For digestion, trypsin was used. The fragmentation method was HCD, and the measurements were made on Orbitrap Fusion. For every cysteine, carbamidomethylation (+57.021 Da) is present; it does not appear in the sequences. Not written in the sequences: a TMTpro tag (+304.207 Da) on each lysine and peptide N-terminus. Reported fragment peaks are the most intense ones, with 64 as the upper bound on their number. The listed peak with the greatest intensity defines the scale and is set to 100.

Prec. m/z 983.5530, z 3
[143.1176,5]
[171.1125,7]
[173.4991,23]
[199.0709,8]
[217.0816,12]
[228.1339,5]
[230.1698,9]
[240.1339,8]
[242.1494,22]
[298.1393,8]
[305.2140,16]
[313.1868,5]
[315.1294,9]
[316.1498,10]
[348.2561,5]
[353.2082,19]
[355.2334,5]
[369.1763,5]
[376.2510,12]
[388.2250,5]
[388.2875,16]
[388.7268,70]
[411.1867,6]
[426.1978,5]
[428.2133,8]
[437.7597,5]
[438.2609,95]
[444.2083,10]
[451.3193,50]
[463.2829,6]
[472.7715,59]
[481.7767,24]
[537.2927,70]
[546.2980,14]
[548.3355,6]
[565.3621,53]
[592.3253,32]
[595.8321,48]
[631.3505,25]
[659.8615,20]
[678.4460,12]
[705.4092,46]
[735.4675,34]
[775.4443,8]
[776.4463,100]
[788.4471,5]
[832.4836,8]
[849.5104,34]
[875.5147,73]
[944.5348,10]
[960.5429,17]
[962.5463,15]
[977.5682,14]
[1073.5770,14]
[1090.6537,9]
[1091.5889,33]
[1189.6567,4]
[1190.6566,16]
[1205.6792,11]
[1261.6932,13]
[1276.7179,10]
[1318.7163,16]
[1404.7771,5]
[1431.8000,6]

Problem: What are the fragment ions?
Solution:
mz,ion
143.1176,int. AV-CO
171.1125,int. AV
199.0709,int. SE-H2O
217.0816,int. SE
228.1339,int. LN
242.1494,int. LQ
298.1393,int. VSE-H2O
305.2140,whole tag
313.1868,int. LQA
315.1294,int. QAD
316.1498,int. VSE
348.2561,a1
355.2334,int. LLQ
376.2510,b1
428.2133,int. LQAD
451.3193,y1
463.2829,b2
548.3355,y2-NH3
565.3621,y2
592.3253,b3
678.4460,y3
705.4092,b4
735.4675,y4
776.4463,b5
832.4836,y5-NH3
849.5104,y5
875.5147,b6
944.5348,b7-H2O
960.5429,y6-NH3
962.5463,b7
977.5682,y6
1073.5770,b8-H2O
1090.6537,y7
1091.5889,b8
1190.6566,b9
1205.6792,y8
1261.6932,b10
1276.7179,y9
1318.7163,b11
1404.7771,y10
1431.8000,b12

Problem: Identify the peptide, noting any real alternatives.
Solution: ASELAVSEVAGLLQADLQNGLNK
ID confidence: high

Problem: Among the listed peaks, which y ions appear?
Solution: y1, y2, y3, y4, y5, y6, y7, y8, y9 and y10.

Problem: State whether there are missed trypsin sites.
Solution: No, none.